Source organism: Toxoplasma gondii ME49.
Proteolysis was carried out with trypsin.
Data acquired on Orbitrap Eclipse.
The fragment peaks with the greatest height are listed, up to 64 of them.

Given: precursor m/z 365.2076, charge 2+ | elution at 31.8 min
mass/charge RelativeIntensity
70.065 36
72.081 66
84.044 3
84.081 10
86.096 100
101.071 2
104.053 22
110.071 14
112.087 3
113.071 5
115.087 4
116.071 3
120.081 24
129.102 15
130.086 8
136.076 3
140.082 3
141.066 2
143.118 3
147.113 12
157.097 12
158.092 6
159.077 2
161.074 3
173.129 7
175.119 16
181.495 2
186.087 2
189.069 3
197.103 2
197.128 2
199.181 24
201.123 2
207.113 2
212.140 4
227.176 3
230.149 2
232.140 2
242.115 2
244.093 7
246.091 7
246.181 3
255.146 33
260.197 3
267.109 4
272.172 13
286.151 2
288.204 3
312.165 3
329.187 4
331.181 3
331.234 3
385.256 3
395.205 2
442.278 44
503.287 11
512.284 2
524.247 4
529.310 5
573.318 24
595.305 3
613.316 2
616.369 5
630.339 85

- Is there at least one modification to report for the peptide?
  No modifications to list.

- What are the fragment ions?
  m/z 175.119: y1 +R
m/z 272.172: y2 +P
m/z 385.256: y3 +L
m/z 442.278: y4 +G
m/z 573.318: y5 +M
m/z 630.339: y6 +G
m/z 157.097: b2 +VG
m/z 158.092: y1-NH3
m/z 255.146: y2-NH3
m/z 613.316: y6-NH3
m/z 129.102: a2
m/z 161.074: internal GM-CO
m/z 189.069: internal GM
m/z 246.091: internal GMG
m/z 70.065: imm. P
m/z 72.081: imm. V
m/z 86.096: imm. L/I
m/z 104.053: imm. M
m/z 112.087: imm. R-NH3

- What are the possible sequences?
  * VGMGLPR: 0.99

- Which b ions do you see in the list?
  b2.

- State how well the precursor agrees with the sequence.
  theoretical_mz=365.2074; error=+0.4 ppm.

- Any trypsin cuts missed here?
  No missed sites.

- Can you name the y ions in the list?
  y1, y2, y3, y4, y5 and y6.